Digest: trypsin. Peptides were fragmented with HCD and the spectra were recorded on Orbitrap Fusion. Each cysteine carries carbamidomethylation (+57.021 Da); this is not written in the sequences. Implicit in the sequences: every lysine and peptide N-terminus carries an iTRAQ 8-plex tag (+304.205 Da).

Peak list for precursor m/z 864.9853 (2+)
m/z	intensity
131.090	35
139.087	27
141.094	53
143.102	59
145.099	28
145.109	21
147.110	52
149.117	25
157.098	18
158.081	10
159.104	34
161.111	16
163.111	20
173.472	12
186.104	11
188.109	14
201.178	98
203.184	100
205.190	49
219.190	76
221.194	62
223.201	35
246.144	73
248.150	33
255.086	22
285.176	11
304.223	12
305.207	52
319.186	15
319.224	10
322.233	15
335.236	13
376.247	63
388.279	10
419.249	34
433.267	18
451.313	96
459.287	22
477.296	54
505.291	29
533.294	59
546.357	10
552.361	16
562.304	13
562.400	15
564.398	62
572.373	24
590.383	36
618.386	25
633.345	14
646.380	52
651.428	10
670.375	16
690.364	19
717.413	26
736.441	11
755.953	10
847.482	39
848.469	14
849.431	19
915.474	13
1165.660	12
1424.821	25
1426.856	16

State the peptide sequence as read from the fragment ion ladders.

The 2+ precursor ion, m/z 864.9853, has neutral mass 1727.956 Da.

y series, reading in from the C-terminus, initial value water plus a proton (19.018):
y1 451.313: +432.295 = K(+304.21)
y2 552.361: +101.048 = T
y3 651.428: +99.067 = V
Mass difference, last y ion to MH+: 1077.54 = a gap, left open

b series, N-terminal end first, starting from the mass of a proton (1.007):
b1 376.247: +375.240 = A with the terminal +304.21
b2 505.291: +129.044 = E
b3 562.304: +57.013 = G
b4 633.345: +71.041 = A
b5 690.364: +57.019 = G
b7 915.474: +225.110 = a gap consistent with P + Q

The complement of y 651.428 lies 163.07 from b 915.474: Y

That gives AEGAG{225.110}YVTK; these steps do not settle the rest.

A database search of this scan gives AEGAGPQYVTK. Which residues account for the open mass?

225.110 = PQ (calculated 225.111)
Whole peptide: calculated 1727.967 Da, measured 1727.956.

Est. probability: 99%
Ion assignments:
305.207  cleaved tag
376.247  b1
451.313  y1
477.296  a2
505.291  b2
552.361  y2
562.304  b3
633.345  b4
651.428  y3
690.364  b5
915.474  b7